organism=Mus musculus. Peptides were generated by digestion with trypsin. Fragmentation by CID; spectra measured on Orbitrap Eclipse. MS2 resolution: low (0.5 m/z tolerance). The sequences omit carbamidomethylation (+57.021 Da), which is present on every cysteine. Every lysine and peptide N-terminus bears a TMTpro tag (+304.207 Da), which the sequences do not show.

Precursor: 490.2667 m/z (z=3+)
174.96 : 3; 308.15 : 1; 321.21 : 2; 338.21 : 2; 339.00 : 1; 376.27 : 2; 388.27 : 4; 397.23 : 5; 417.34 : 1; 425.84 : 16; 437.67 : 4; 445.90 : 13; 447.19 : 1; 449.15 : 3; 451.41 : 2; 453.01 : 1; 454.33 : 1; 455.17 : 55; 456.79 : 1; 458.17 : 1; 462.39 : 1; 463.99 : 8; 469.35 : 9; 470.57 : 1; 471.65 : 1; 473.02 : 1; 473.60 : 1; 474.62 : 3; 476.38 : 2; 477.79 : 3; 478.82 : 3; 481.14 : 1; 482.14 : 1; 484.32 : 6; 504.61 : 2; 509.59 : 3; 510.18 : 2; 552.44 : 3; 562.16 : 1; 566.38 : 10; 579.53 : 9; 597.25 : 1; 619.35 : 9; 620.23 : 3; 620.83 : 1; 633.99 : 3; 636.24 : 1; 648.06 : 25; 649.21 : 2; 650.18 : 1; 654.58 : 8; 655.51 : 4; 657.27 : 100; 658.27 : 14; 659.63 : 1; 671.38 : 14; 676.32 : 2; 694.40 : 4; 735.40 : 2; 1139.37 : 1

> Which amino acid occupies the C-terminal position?
R = arginine.

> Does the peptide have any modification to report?
None to report.

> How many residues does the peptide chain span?
Its length is 9 residues.

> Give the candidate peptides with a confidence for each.
* AQDRDQIYR, probability 99%

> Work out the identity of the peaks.
174.96: y1; 376.27: b1; 388.27: b4²⁺; 425.84: y6²⁺; 445.90: b5²⁺; 451.41: y3; 484.32: parent-H2O³⁺; 566.38: b7²⁺; 579.53: y4; 619.35: b3; 620.23: b3 isotope; 648.06: b8²⁺; 694.40: y5

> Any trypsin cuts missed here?
Missed cleavage count: 1; located after R4.

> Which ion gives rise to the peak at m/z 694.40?
At m/z 694.40: y5, corresponding to the last 5 residues (DQIYR), charge 1+.